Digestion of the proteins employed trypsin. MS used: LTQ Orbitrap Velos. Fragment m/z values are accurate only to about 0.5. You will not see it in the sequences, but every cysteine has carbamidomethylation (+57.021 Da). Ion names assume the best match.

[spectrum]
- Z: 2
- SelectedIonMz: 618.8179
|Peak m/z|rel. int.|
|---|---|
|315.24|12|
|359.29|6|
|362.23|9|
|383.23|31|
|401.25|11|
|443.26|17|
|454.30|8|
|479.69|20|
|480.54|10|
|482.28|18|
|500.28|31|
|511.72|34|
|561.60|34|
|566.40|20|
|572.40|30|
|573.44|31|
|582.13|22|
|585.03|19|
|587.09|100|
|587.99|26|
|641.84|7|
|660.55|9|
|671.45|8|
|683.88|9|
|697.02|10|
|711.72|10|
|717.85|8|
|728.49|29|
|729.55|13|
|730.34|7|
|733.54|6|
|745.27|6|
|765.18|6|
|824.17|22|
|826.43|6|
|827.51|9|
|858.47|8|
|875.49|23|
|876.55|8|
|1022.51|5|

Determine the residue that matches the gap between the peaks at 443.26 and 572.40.
The residue mass of glutamate (E) is 129.04, which matches the gap of 129.14.

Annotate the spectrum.
315.24: y3
443.26: y4
572.40: y5
671.45: y6
728.49: y7
875.49: y8
1022.51: y9
511.72: y9++
561.60: y10++
362.23: b3
566.40: b5
858.47: y8-NH3
729.55: y7 M+1
876.55: y8 M+1

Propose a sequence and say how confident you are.
DVM(ox)FGVEKPAK, almost certain, 99%

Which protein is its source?
At2g44720/F16B22.21 (At2g44710, Q8RWQ1), residues 362 to 372; it is shared, with other genes numbering 4.

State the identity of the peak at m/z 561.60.
The signal at m/z 561.60 is annotated y10++: the last 10 residues (VMFGVEKPAK), charge 2+.

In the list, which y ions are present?
y3, y4, y5, y6, y7, y8, y9 and y10.

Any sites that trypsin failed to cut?
Zero.